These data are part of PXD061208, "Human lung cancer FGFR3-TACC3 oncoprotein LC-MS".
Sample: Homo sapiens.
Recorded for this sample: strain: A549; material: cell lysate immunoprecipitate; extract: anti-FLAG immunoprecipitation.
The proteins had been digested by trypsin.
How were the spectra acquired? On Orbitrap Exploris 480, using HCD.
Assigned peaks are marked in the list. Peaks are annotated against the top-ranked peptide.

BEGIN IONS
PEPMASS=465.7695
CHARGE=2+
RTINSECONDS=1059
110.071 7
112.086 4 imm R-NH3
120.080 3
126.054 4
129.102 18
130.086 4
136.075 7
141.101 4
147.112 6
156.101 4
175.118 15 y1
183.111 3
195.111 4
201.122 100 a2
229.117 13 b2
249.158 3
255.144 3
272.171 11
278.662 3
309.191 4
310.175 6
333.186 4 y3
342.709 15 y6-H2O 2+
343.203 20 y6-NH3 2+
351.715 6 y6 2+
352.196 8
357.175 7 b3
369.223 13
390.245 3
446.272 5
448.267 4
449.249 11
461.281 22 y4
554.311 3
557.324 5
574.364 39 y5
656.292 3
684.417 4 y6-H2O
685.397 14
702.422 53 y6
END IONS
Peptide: EVQLKSAR (almost certain, 99%)
Mods: none; Chemical formula: C39H71N13O13; Theoretical neutral mass: 929.5294 Da; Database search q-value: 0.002; Source protein: Histone-lysine N-methyltransferase 2A (KMT2A, Q03164); Position in protein: 3800-3807; Taxon: Homo sapiens; Neutral mass: 929.524 Da; Order taken from the database: E1-V2, S6-A7